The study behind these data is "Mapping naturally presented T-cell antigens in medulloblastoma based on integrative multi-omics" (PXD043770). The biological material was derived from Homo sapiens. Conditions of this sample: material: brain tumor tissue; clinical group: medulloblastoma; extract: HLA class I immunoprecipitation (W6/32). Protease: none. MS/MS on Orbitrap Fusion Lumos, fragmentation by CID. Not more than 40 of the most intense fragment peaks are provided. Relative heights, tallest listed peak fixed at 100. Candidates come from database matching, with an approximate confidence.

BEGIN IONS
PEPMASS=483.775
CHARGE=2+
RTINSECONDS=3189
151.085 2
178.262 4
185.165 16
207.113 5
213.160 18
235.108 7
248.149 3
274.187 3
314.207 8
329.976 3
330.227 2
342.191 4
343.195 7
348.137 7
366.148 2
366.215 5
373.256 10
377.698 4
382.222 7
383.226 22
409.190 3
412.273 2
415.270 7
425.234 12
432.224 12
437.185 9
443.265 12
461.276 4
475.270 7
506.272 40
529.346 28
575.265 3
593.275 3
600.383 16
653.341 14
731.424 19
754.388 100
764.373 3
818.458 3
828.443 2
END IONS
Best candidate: VITFPRAY [fairly confident, 90%]
Formula: C47H71N11O11; Calculated mass: 965.5335 Da; Backbone bonds with an ion: 3 of 7; Precursor neutral mass: 965.535 Da; Residues the ladder does not order: V1-I2, P5-Y8
Fragment ions:
754.388,y6
506.272,y4
213.160,b2
185.165,a2
653.341,y5
443.265,b4-H2O
425.234,y7-H2O²⁺
314.207,b3
235.108,y2-H2O
377.698,y6²⁺
461.276,b4